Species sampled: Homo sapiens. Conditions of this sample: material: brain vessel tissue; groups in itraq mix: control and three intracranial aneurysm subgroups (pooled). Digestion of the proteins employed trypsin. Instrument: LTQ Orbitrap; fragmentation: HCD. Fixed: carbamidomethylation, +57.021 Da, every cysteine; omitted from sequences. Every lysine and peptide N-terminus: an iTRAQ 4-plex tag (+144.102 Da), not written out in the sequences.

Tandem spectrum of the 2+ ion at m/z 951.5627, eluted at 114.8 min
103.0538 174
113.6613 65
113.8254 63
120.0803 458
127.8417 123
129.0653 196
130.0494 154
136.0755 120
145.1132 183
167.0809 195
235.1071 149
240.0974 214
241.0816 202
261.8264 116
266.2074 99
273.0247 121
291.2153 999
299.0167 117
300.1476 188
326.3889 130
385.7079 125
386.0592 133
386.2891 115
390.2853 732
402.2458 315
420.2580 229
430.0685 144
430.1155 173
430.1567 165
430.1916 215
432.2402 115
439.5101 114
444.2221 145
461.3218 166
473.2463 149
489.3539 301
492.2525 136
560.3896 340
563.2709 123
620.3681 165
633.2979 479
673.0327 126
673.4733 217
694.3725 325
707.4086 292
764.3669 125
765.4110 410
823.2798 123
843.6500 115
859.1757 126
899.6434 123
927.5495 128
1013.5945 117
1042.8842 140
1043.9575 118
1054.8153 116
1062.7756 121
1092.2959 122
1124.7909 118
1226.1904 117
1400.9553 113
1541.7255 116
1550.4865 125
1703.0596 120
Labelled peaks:
- 291.2153: y1
- 390.2853: y2
- 444.2221: b3-H2O
- 489.3539: y3
- 560.3896: y4
- 633.2979: b5
- 673.4733: y5
- 899.6434: y7
Peptide candidates:
#1 ETSGNLEQLLLAVVK, probability 99%
Precursor error: +1.6 ppm | Backbone bonds with an ion: 7 of 14 | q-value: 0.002 | From protein: Annexin A5 (ANXA5, P08758) | Organism: Homo sapiens